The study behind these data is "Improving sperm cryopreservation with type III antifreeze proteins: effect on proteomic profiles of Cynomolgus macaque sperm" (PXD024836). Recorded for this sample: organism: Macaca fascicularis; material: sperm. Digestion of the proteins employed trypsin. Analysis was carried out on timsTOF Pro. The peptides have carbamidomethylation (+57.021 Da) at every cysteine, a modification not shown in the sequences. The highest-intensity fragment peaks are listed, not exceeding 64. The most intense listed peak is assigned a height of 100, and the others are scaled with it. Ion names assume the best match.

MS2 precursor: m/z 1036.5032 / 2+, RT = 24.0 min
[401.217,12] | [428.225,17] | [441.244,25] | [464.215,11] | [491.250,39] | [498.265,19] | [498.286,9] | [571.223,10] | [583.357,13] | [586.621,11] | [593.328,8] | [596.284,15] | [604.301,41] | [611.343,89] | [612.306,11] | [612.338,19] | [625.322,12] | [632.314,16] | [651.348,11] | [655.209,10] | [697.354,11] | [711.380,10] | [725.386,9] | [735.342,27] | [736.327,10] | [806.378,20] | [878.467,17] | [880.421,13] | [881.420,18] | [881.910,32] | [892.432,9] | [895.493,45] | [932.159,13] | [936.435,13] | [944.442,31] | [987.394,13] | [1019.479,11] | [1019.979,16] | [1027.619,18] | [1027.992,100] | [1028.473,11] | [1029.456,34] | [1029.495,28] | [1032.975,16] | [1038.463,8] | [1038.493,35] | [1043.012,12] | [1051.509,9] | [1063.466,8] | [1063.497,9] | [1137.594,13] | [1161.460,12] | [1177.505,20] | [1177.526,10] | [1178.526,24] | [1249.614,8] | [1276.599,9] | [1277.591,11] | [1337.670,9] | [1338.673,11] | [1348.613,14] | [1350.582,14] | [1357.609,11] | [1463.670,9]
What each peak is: y5 at 604.301, y6 at 735.342, y7 at 806.378, y9 at 1063.497, y10 at 1177.526, y11 at 1276.599, y16++ at 880.421, y17++ at 944.442, b4 at 441.244, b5 at 498.265, b6 at 611.343, b7 at 725.386, b9 at 895.493, b11 at 1137.594, b13 at 1337.670, b6-H2O at 593.328, b9-NH3 at 878.467, b12-NH3 at 1249.614, a6 at 583.357, precursor-NH3++ at 1027.992, b13 iso1 at 1338.673
ID: AIQQGINAVNQEAMNNTQK [high, 99%]
PTMs: none
Formula: C84H142N28O31S
Error: -9.6 ppm
Bond coverage: 13 of 18
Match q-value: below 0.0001
Neutral mass: 2070.992 Da
Residues the ladder does not order: A1-I2, N15-K19